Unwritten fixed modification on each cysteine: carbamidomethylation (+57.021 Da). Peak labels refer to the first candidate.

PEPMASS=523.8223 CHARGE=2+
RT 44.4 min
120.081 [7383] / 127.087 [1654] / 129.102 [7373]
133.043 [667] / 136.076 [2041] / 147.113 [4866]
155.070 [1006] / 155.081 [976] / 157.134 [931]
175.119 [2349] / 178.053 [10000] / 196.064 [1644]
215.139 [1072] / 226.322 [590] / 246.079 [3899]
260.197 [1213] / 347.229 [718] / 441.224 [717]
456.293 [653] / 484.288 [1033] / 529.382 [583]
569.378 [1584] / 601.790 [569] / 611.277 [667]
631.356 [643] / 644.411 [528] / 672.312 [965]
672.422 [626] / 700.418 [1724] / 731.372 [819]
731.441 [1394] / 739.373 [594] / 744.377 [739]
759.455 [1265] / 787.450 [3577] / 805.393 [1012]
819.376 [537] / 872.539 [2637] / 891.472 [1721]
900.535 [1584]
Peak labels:
| m/z | ion |
|---|---|
| 129.102 | y(1)-H2O |
| 147.113 | y(1) |
| 260.197 | y(2) |
| 347.229 | y(3) |
| 456.293 | b(4) |
| 569.378 | b(5) |
| 672.422 | a(6) |
| 700.418 | b(6) |
| 759.455 | a(7) |
| 787.450 | b(7) |
| 872.539 | a(8) |
| 900.535 | b(8) |
Call: LRSVLMSLK
How sure: secure, 99%
Mods: none | Molecular formula: C46H87N13O12S | Calculated mass: 1045.6318 Da | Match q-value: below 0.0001 | Measured neutral mass: 1045.630 Da | Order not fixed by the main ion series: L1-V4

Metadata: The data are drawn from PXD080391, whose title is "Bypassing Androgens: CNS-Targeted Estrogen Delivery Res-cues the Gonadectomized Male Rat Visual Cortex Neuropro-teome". The sample was prepared from Rattus norvegicus. Recorded for this sample: strain: Brown Norway; material: visual cortex; treatment: orchiectomy. The protein sample was treated with trypsin for digestion. Acquisition instrument: Orbitrap Exploris 480.